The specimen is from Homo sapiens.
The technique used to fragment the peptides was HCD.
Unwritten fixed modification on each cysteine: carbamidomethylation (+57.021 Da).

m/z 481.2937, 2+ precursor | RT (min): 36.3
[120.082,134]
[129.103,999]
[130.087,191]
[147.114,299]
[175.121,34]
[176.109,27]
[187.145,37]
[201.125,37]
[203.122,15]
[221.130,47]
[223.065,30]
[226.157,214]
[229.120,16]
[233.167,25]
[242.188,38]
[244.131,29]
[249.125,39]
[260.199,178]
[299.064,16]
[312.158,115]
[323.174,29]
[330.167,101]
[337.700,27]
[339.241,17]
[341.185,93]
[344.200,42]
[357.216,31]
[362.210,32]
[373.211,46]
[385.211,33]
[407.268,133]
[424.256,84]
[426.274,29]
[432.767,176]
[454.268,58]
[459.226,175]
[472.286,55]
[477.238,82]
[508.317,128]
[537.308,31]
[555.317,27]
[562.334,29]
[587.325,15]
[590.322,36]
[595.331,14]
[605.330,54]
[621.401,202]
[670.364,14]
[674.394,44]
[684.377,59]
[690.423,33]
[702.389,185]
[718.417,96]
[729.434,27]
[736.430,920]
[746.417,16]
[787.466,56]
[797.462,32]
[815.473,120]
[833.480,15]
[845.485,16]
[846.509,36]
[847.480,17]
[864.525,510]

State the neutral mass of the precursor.
Multiplying (m/z − 1.00728) by 2 gives a neutral mass of 960.573 Da.

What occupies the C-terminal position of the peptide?
K, that is, lysine.

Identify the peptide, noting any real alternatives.
PKDLTFLK
How sure: confident, 99%
Next best: none found

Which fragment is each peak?
129.103 y1-H2O | 736.430 y6 | 864.525 y7 | 147.114 y1 | 226.157 b2 | 621.401 y5 | 130.087 y1-NH3 | 702.389 b6 | 260.199 y2 | 432.767 y7²⁺ | 120.082 immonium F | 407.268 y3 | 508.317 y4 | 815.473 b7 | 312.158 internal DLT-H2O | 330.167 internal DLT | 718.417 y6-H2O | 341.185 b3 | 424.256 y7-NH3²⁺ | 477.238 internal DLTF | 684.377 b6-H2O | 454.268 b4 | 472.286 p-H2O²⁺ | 221.130 internal TF-CO | 674.394 a6 | 344.200 internal LTF-H2O | 249.125 internal TF | 242.188 y2-H2O | 201.125 internal DL-CO | 846.509 y7-H2O | 362.210 internal LTF | 797.462 b7-H2O | 357.216 internal KDL | 537.308 b5-H2O | 244.131 internal KD | 426.274 a4 | 323.174 b3-H2O | 555.317 b5 | 229.120 internal DL

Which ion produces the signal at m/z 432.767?
The ion observed at m/z 432.767 is y7²⁺. It represents the last 7 residues (KDLTFLK), charge 2+.

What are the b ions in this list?
b2, b3, b4, b5, b6 and b7.

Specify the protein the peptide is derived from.
Tyrosine-protein kinase BTK (BTK, Q06187), residues 399 to 406.